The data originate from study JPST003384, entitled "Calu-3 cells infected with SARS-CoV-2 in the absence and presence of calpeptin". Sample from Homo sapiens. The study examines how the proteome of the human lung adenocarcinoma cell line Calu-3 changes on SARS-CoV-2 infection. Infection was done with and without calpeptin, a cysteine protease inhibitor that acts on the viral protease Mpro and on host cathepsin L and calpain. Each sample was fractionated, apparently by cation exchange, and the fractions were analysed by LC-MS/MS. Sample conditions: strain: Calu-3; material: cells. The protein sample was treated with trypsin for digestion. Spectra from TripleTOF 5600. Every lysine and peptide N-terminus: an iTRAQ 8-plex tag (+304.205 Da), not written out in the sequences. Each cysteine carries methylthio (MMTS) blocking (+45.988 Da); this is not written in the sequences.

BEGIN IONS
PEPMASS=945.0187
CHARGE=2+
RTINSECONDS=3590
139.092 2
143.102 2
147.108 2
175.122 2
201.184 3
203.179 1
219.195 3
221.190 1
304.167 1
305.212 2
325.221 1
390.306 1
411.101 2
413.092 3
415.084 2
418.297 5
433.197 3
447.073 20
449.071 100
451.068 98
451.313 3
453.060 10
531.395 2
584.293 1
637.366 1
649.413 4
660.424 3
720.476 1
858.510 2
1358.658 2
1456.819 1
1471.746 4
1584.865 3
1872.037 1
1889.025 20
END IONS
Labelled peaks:
- y1 +R, 175.122
- y2 +E, 304.167
- y3 +E, 433.197
- y11, 1358.658
- y12 +L, 1471.746
- b1 +I, 418.297
- b3 +LE, 660.424
- b10, 1456.819
- a1, 390.306
- parent, 1889.025
- cleaved tag, 305.212
Sequences that fit:
1) ILEVVNQIQDEER [high, 90%]
Share of listed intensity explained: 14%
Backbone bonds with an ion: 6 of 12
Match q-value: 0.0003
Protein match: Endonuclease domain-containing 1 protein (ENDOD1, O94919)
Stretches of unproven order: V4-D10